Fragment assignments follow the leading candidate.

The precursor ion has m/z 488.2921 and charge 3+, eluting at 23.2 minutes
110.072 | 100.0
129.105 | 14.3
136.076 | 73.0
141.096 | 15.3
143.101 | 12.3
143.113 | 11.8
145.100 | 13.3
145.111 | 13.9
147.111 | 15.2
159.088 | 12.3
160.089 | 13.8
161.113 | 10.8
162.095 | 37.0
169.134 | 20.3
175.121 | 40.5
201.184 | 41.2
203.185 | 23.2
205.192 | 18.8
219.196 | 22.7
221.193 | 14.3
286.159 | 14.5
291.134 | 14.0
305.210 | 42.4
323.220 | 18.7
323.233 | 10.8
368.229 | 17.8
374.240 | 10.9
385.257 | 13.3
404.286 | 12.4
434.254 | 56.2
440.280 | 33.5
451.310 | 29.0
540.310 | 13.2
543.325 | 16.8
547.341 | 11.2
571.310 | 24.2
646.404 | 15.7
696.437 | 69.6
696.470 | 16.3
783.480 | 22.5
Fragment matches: 175.121 = y1 +R | 385.257 = y3 +PL | 696.437 = y6 +PTL | 434.254 = b1 +(itraq8)-E | 571.310 = b2 +H | 286.159 = b2²⁺ | 368.229 = y3-NH3 | 543.325 = a2 | 110.072 = immonium H | 305.210 = tag ion
Proposed sequence: (itraq8)-EHPVPTLPLR
Probability correct: 99%
Runners-up: none
Mods: an iTRAQ 8-plex tag on the N-terminus
Chemical formula: C60[13C]7H111N18[15N]O17
Matched intensity: 40%
Bond coverage: 5 of 9
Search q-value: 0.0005
From protein: SH3 domain-containing protein (HCLS1, A0ABI7YSE6)
Protein positions: 322-331

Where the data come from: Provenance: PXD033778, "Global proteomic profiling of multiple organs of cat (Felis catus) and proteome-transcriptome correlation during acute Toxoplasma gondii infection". The origin of the sample is Felis catus. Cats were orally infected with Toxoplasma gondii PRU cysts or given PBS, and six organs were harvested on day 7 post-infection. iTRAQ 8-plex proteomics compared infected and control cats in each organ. Digestion was done with trypsin. Data acquired on TripleTOF 5600.